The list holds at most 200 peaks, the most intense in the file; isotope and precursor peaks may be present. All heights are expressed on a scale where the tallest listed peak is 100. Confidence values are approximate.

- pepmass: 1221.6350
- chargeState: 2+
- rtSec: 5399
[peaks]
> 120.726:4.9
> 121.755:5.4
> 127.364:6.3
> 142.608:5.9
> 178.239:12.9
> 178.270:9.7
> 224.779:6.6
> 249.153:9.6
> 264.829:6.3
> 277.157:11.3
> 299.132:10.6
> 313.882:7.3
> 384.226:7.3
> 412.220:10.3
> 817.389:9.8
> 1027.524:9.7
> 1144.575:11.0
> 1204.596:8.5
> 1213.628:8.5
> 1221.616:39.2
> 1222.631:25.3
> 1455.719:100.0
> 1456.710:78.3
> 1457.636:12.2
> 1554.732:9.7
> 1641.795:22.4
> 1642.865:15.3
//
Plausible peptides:
  YLLPSNISVPTINNVHTSESTR 60%
What each peak is:
| m/z | ion |
|---|---|
| 817.389 | y7 |
| 1455.719 | y13 |
| 1641.795 | y15 |
| 277.157 | b2 |
| 299.132 | int PSN |
| 412.220 | int LPSN |
| 1456.710 | y13 13C |

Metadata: Sample conditions: organism: Saccharomyces cerevisiae. For digestion, trypsin was used. The fragments were produced by HCD.